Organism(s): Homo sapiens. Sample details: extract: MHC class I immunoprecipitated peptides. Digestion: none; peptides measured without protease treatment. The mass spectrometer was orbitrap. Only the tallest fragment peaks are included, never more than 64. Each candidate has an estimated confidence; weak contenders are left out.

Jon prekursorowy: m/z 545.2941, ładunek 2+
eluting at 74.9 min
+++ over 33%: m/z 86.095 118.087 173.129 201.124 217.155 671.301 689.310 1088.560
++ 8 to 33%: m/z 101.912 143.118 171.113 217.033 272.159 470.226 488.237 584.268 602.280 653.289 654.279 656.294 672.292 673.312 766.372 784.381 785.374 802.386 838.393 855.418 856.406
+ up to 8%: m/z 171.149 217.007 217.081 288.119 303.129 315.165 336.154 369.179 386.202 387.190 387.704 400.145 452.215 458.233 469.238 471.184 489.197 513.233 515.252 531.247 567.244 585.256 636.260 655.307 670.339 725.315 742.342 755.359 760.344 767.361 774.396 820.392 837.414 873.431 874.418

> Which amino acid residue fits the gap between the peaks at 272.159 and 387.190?
The residue matching the gap of 115.031 is aspartate (D), residue mass 115.027.

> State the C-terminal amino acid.
Valine [V].

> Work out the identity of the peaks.
118.087	y1 +V
217.155	y2 +V
201.124	b2 +SL
272.159	b3 +A
387.190	b4 +D
488.237	b5 +T
602.280	b6 +N
689.310	b7 +S
802.386	b8 +L
873.431	b9 +A
369.179	b4-H2O
470.226	b5-H2O
584.268	b6-H2O
585.256	b6-NH3
671.301	b7-H2O
672.292	b7-NH3
784.381	b8-H2O
785.374	b8-NH3
855.418	b9-H2O
856.406	b9-NH3
173.129	a2
774.396	a8
143.118	internal-AV-CO
171.113	internal-AV
217.081	internal-DT
288.119	internal-ADT
303.129	internal-TNS
315.165	internal-NSL
386.202	internal-NSLA
86.095	immonium L/I

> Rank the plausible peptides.
SLADTNSLAVV
Est. probability: 99%

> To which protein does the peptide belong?
Melanocyte protein PMEL (PMEL, P40967), residues 570 to 580.

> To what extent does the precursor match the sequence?
theoretical_mz=545.2930; error=+2.1 ppm.

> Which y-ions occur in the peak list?
y1 and y2.

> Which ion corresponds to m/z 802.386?
That peak, m/z 802.386, is b8: the first 8 residues (SLADTNSL), charge 1+.